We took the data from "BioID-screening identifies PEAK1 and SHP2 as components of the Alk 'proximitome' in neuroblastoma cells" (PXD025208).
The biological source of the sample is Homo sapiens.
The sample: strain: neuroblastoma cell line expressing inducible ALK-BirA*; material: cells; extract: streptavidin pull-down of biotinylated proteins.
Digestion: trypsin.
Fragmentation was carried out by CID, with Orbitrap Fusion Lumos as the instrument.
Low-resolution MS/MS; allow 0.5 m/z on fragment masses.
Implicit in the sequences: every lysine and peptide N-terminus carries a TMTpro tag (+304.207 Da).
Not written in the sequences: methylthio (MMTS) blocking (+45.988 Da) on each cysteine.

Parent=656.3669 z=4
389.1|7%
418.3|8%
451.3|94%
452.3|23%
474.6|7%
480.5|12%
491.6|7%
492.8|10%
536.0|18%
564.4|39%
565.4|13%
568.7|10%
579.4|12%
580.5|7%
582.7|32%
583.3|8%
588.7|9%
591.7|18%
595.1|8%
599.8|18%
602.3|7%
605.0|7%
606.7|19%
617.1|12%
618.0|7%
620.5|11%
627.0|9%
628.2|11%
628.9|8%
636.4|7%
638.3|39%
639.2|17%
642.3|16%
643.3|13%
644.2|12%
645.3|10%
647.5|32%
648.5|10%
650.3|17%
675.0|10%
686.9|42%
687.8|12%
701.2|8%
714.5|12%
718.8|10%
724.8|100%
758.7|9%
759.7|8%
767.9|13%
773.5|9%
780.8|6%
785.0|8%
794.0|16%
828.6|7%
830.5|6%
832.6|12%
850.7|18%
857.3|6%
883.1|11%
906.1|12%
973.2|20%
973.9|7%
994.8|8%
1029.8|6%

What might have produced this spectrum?
LPQSQTEWAQLLESQQK
Assignment confidence: secure

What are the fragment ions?
418.3 b1+; 451.3 y1+; 452.3 y1+ isotope; 579.4 y2+; 638.3 b8++; 675.0 y9++; 767.9 y10++; 794.0 b11++; 830.5 a5+; 832.6 y11++; 850.7 b12++; 883.1 y12++

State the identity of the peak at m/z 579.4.
That peak, m/z 579.4, is y2+: the last 2 residues (QK), charge 1+.